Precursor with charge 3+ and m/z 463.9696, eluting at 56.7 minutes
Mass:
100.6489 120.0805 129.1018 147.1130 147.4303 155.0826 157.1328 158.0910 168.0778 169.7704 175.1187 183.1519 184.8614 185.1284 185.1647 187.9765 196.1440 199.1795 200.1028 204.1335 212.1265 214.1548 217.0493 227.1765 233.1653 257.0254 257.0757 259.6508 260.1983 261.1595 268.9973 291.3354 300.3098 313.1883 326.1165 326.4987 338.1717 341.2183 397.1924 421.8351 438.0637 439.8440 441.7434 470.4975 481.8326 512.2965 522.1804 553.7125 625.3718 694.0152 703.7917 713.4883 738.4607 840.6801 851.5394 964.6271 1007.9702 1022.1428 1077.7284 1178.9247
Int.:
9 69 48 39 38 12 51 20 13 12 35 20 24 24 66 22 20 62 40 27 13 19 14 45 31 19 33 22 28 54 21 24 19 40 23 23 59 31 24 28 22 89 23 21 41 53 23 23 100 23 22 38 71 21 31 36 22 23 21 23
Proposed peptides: {"LAQLLLILSHIR": "99%"}
Chemical formula: C65H116N18O15
Theoretical neutral mass: 1388.8868 Da
Precursor error: +0.2 ppm
Share of listed intensity explained: 25%
Neutral mass: 1388.887 Da
Residues whose order the peaks leave open: L1-A2, S9-I11
Fragment assignments: 157.13 a2, 158.09 y1-NH3, 175.12 y1, 185.13 b2, 313.19 b3, 512.30 y4, 625.37 y5, 738.46 y6, 851.54 y7, 964.63 y8, 1077.73 y9

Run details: Sample details: run type: standard. Fragmented using HCD. No biological sample was used; the peptides were synthesised.